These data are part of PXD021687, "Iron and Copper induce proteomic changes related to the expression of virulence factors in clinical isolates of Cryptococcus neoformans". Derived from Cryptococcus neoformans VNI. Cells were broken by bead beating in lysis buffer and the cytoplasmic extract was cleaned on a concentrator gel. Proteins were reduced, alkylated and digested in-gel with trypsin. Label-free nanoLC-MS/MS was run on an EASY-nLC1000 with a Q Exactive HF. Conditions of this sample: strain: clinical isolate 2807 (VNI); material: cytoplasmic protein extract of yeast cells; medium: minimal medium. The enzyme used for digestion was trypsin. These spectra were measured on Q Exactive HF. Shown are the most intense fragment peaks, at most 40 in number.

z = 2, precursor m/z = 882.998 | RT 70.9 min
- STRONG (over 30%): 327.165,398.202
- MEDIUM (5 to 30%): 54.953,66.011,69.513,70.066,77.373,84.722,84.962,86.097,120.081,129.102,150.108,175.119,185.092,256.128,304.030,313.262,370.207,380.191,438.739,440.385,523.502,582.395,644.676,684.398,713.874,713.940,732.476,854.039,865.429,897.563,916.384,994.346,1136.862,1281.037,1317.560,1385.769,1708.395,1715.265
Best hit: SPAAAPESVLPYPPIKK
Probability: 0.90
Formula: C83H133N19O23
Calculated mass: 1763.9822 Da
Share of listed intensity explained: 53%
Bonds covered: 5 of 16
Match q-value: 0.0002
Protein match: Phosphoserine phosphatase (CNAG_07740, J9VQI2)
Residues: 2-18
Observed mass: 1763.981 Da
Order not shown by the fragments: S1-P2, P6-Y12, P13-K17
Fragment matches: 398.202 b5, 327.165 b4, 380.191 b5-H2O, 256.128 b3, 370.207 a5, 582.395 y5, 129.102 y1-H2O, 684.398 y12^2, 70.066 immonium P, 86.097 immonium L/I, 185.092 b2